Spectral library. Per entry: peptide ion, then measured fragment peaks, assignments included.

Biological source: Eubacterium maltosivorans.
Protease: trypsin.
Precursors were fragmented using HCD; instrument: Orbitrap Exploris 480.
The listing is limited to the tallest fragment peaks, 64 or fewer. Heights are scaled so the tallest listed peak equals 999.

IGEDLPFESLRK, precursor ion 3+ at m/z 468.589
102.055	39	Imm-E
120.080	70	Imm-F
141.065	39	?
143.118	41	a2
159.076	60	internal GE-CO
171.113	86	b2
184.146	32	?
187.071	180	internal GE
201.123	61	internal SL
217.133	51	internal PF-CO
245.076	47	internal ED
245.128	57	internal PF
252.171	47	y4²⁺
279.585	33	?
298.367	33	?
302.098	561	internal GED
374.170	39	internal PFE
375.232	37	?
387.184	108	a4
415.180	68	b4
429.750	37	y7-H2O²⁺
438.750	488	y7²⁺
450.678	36	?
495.291	117	y8²⁺
503.329	133	y4
528.265	53	b5
550.728	37	?
552.804	67	y9²⁺
591.840	41	?
608.320	47	y10-H2O²⁺
617.324	45	y10²⁺
632.372	157	y5
645.832	229	y11²⁺
651.339	46	?
730.372	43	?
748.397	91	?
779.438	259	y6
859.479	48	y7-NH3
876.493	999	y7
876.677	34	?
1104.593	38	y9
Probability: 0.99